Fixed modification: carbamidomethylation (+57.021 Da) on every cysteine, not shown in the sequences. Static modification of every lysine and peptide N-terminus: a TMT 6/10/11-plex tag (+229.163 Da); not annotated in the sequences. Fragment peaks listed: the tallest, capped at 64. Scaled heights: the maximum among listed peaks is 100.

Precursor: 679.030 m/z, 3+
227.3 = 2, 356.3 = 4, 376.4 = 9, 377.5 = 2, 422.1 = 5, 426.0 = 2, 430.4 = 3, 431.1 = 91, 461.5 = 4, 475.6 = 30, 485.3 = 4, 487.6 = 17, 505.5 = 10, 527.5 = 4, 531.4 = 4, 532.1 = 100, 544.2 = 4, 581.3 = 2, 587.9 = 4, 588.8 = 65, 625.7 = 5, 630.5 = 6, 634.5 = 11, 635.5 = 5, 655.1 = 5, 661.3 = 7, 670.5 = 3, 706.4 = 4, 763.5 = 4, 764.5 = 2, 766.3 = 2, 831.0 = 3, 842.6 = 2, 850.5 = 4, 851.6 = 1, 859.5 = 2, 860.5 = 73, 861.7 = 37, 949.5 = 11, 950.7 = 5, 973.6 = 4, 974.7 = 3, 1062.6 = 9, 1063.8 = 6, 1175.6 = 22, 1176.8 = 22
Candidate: DS[Phospho]IPQVLLPEEEK - very high, 99%
PTMs: phosphorylation on S2
Bonds covered: 8 of 12
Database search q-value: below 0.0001
Precursor neutral mass: 2034.068 Da
Order taken from the database: D1-Q5
Ions assigned:
227.3 = 2 <?>, 356.3 = 4 <?>, 376.4 = 9 <y1>, 377.5 = 2 <y1 isotope>, 422.1 = 5 <?>, 426.0 = 2 <?>, 430.4 = 3 <?>, 431.1 = 91 <y5++>, 461.5 = 4 <?>, 475.6 = 30 <b6++>, 485.3 = 4 <?>, 487.6 = 17 <y6++>, 505.5 = 10 <y2>, 527.5 = 4 <b3-H3PO4>, 531.4 = 4 <?>, 532.1 = 100 <b7++>, 544.2 = 4 <y7++>, 581.3 = 2 <?>, 587.9 = 4 <b9-H3PO4++>, 588.8 = 65 <b8++>, 625.7 = 5 <?>, 630.5 = 6 <?>, 634.5 = 11 <y3>, 635.5 = 5 <y3 isotope>, 655.1 = 5 <?>, 661.3 = 7 <?>, 670.5 = 3 <?>, 706.4 = 4 <?>, 763.5 = 4 <y4>, 764.5 = 2 <y4 isotope>, 766.3 = 2 <?>, 831.0 = 3 <?>, 842.6 = 2 <y5-H2O>, 850.5 = 4 <b5>, 851.6 = 1 <b6-H3PO4>, 859.5 = 2 <?>, 860.5 = 73 <y5>, 861.7 = 37 <y5 isotope>, 949.5 = 11 <b6>, 950.7 = 5 <b6 isotope>, 973.6 = 4 <y6>, 974.7 = 3 <y6 isotope>, 1062.6 = 9 <b7>, 1063.8 = 6 <b7 isotope>, 1175.6 = 22 <b8>, 1176.8 = 22 <?>

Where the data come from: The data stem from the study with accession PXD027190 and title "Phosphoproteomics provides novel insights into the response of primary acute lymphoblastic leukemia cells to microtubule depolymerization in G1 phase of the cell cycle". Organism: Homo sapiens. Recorded for this sample: strain: ALL-5 primary acute lymphoblastic leukemia cells; material: cells (G1 phase, elutriated); health: acute lymphoblastic leukemia; medium: Iscove's Modified Dulbecco's Medium with supplements; extract: phosphopeptide enriched (TiO2 and Fe-NTA). Enzyme used for proteolysis: trypsin. The data come from Orbitrap Fusion Lumos. Fragment tolerance: 0.5 m/z.